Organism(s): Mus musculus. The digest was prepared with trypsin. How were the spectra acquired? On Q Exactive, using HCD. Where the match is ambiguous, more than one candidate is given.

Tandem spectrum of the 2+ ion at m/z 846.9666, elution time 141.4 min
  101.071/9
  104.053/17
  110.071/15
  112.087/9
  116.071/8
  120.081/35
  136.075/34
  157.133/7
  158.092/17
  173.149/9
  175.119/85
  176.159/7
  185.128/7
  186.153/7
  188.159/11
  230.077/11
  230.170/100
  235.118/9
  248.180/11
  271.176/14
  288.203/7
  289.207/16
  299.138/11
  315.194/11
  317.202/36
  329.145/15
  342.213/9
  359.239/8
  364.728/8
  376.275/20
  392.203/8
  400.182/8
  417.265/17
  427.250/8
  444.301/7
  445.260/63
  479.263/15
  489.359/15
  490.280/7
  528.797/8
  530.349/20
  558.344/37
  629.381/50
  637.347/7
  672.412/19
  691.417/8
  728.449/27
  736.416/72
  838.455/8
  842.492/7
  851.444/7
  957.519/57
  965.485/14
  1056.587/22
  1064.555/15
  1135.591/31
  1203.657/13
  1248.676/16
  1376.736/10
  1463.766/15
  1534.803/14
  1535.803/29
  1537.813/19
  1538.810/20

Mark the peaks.
175.12 → y1 +R
288.20 → y2 +L
359.24 → y3 +A
490.28 → y4 +M
637.35 → y5 +F
736.42 → y6 +V
851.44 → y7 +D
965.49 → y8 +N
1064.56 → y9 +V
1135.59 → y10 +A
1248.68 → y11 +I
1376.74 → y12 +Q
317.20 → b1 +(+229.16)-S
445.26 → b2 +Q
558.34 → b3 +I
629.38 → b4 +A
728.45 → b5 +V
842.49 → b6 +N
957.52 → b7 +D
1056.59 → b8 +V
1203.66 → b9 +F
158.09 → y1-NH3
271.18 → y2-NH3
342.21 → y3-NH3
427.25 → b2-H2O
289.21 → a1
417.27 → a2
530.35 → a3
838.46 → precursor-NH3++
157.13 → internal-IA-CO
185.13 → internal-IA
230.08 → internal-ND
329.15 → internal-VND
400.18 → internal-AVND
101.07 → imm Q
104.05 → imm M
112.09 → imm R-NH3
120.08 → imm F
230.17 → whole tag

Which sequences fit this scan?
(+229.16)-SQIAVNDVFMALR
Confidence in the match: very strong

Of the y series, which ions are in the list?
y1, y2, y3, y4, y5, y6, y7, y8, y9, y10, y11 and y12.

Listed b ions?
b1, b2, b3, b4, b5, b6, b7, b8 and b9.

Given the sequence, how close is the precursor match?
The calculated m/z comes out at 846.9689, for an error of -2.7 ppm.